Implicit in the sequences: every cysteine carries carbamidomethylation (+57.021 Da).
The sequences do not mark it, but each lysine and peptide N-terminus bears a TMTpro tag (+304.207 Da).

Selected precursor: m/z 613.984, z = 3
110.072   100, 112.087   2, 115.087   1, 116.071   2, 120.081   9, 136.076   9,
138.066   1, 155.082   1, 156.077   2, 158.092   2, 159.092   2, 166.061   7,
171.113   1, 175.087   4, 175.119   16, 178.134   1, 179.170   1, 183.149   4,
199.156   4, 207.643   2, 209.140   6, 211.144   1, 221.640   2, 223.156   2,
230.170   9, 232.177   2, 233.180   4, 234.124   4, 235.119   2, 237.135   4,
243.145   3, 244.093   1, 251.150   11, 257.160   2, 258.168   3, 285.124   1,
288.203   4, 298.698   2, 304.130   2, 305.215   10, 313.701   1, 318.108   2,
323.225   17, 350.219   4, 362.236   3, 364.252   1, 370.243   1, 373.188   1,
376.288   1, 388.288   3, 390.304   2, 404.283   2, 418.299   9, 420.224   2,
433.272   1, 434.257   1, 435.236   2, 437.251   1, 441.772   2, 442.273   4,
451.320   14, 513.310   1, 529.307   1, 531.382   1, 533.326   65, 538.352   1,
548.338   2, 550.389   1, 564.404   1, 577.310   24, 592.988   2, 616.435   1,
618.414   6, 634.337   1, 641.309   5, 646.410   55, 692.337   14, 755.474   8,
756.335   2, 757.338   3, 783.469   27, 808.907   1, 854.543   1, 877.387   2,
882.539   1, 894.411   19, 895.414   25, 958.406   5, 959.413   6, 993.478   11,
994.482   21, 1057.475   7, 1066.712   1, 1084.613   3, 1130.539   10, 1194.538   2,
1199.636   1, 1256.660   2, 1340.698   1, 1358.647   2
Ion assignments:
| m/z | ion |
|---|---|
| 175.119 | y1+ |
| 437.251 | y3+ |
| 641.309 | y5+ |
| 756.335 | y6+ |
| 958.406 | y7+ |
| 1057.475 | y8+ |
| 1194.538 | y9+ |
| 418.299 | b1+ |
| 533.326 | b2+ |
| 646.410 | b3+ |
| 783.469 | b4+ |
| 882.539 | b5+ |
| 441.772 | b5++ |
| 1084.613 | b6+ |
| 1199.636 | b7+ |
| 1256.660 | b8+ |
| 158.092 | y1-NH3+ |
| 257.160 | y2-NH3+ |
| 420.224 | y3-NH3+ |
| 577.310 | y5-CH4SO+ |
| 692.337 | y6-CH4SO+ |
| 894.411 | y7-CH4SO+ |
| 993.478 | y8-CH4SO+ |
| 1130.539 | y9-CH4SO+ |
| 1358.647 | y11-CH4SO+ |
| 390.304 | a1+ |
| 618.414 | a3+ |
| 755.474 | a4+ |
| 854.543 | a5+ |
| 209.140 | int. HV-CO |
| 223.156 | int. IH-CO |
| 237.135 | int. HV |
| 251.150 | int. IH |
| 318.108 | int. W[Oxidation]D |
| 350.219 | int. IHV |
| 110.072 | imm. H |
| 112.087 | imm. R-NH3 |
| 136.076 | imm. Y |
| 159.092 | imm. W |
| 305.215 | cleaved tag |
First choice: LDIHVW[Oxidation]DGM[Oxidation]YVR 0.90
Formula: C77[13C]7H127N19[15N]2O23S | Bonds covered: 10 of 11 | Source protein: Phospholipase A2 inhibitor LNF2-like (LOC103065631, A0A9F2WIF5)

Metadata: The biological source of the sample is Python bivittatus. Conditions of this sample: material: heart ventricle tissue; mixed: pooled feeding timepoints (TMT multiplex). The proteins were cleaved with trypsin. Tandem mass spectra were obtained on Q Exactive HF-X. Charge deconvolution was applied to those fragments whose charge was readable.